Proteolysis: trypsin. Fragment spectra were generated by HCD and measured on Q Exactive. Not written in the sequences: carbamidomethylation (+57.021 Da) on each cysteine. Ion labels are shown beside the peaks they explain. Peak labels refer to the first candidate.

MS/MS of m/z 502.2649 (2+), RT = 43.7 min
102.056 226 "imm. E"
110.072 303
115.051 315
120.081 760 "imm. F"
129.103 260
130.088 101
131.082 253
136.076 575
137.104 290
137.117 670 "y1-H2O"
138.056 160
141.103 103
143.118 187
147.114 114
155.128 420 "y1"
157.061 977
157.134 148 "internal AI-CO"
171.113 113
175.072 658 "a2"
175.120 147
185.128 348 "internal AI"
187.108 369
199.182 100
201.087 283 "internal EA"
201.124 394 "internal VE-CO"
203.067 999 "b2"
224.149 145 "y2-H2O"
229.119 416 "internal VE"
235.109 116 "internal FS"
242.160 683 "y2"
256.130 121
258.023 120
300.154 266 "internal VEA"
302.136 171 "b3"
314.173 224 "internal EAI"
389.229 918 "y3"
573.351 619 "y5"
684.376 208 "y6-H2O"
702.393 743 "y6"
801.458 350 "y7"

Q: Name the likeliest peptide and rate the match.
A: SDVEAIFSK[Label:13C(6)15N(2)]
Est. probability: 99%
Other candidates: -

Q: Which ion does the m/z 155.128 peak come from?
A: The ion y1 gives the peak at m/z 155.128; it corresponds to the last residue (K), charge 1+.